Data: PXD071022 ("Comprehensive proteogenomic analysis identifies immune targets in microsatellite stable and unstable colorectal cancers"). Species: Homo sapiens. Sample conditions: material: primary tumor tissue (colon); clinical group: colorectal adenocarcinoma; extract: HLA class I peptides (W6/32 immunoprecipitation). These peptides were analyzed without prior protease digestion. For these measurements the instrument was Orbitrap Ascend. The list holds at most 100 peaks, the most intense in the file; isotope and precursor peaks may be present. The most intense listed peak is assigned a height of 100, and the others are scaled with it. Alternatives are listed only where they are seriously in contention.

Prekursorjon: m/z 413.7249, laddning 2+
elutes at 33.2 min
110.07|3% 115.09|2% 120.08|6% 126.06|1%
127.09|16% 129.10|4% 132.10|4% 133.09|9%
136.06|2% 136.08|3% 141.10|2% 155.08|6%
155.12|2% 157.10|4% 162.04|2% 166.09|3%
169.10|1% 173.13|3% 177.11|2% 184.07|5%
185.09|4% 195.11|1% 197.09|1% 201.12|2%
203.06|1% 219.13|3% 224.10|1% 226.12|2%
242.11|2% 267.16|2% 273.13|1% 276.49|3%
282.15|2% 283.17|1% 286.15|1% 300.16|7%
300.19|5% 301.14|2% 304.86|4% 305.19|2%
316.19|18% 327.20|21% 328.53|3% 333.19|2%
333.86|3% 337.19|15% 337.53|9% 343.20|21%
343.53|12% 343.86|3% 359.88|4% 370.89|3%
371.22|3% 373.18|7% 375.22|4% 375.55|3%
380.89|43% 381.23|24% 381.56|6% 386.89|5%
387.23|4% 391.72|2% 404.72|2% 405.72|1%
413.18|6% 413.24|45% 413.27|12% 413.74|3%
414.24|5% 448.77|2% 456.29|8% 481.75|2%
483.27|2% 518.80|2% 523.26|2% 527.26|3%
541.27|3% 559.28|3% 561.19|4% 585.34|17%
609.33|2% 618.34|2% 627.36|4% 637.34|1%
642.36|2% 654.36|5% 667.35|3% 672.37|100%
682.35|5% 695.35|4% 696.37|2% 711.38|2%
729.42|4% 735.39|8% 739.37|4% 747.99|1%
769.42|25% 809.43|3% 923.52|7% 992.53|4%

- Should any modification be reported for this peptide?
  No modification to report.

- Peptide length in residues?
  The peptide is 8 residues long.

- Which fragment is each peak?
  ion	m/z
a2	127.09
y1	132.10
b2	155.08
b3-H2O	224.10
b3	242.11
y3	300.19
int SER	373.18
precursor-H2O++	404.72
y4	456.29
b5	527.26
y5	585.34
y6-H2O	654.36
a7	667.35
y6	672.37
b7	695.35
y7	769.42

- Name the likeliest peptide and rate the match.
  GPSERPAL, high, 99%

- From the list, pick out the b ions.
  b2, b3, b5 and b7.

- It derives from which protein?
  Adenosine deaminase 2 (ADA2, Q9NZK5), residues 5 to 12.